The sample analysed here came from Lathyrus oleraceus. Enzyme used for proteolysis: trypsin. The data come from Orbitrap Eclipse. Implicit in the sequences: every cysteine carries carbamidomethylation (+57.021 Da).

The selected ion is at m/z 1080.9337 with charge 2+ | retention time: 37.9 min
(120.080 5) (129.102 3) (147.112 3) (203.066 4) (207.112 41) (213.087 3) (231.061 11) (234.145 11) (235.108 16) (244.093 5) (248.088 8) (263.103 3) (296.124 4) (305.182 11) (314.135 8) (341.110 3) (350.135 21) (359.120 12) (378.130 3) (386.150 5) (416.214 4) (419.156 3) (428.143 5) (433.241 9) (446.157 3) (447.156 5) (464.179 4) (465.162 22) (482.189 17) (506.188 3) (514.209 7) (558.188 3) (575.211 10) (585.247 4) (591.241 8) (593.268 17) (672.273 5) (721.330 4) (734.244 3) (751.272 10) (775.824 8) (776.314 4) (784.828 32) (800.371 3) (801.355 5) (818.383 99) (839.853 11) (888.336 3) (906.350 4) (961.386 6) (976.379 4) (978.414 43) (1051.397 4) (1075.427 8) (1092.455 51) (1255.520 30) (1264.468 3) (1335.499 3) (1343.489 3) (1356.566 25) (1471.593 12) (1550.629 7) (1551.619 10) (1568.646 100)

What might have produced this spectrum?
1. SFDDQPDTYNCPQCQASK [0.99]

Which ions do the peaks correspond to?
147.11 → y1
234.15 → y2
305.18 → y3
433.24 → y4
593.27 → y5
721.33 → y6
818.38 → y7
978.41 → y8
1092.46 → y9
1255.52 → y10
1356.57 → y11
1471.59 → y12
1568.65 → y13
784.83 → y13^2+
235.11 → b2
350.14 → b3
465.16 → b4
906.35 → b8
1343.49 → b11
129.10 → y1-H2O
416.21 → y4-NH3
800.37 → y7-H2O
801.36 → y7-NH3
961.39 → y8-NH3
1075.43 → y9-NH3
1550.63 → y13-H2O
1551.62 → y13-NH3
775.82 → y13-H2O^2+
776.31 → y13-NH3^2+
839.85 → y14-H2O^2+
447.16 → b4-H2O
575.21 → b5-H2O
888.34 → b8-H2O
1051.40 → b9-H2O
207.11 → a2
203.07 → int(DD-CO)
213.09 → int(PD)
231.06 → int(DD)
244.09 → int(DQ)
263.10 → int(FD)
296.12 → int(PDT-H2O)
314.14 → int(PDT)
359.12 → int(DDQ)
378.13 → int(FDD)
386.15 → int(CPQ)
506.19 → int(FDDQ)
514.21 → int(PQCQ)
585.25 → int(PQCQA)
591.24 → int(PDTYN)
672.27 → int(PQCQAS)
751.27 → int(PDTYNC)
120.08 → Imm-F

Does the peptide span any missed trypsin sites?
No site was missed.

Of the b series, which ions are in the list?
b2, b3, b4, b8 and b11.

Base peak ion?
That peak, m/z 1568.646, is y13: the last 13 residues (PDTYNCPQCQASK), charge 1+.

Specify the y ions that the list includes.
y1, y2, y3, y4, y5, y6, y7, y8, y9, y10, y11, y12 and y13.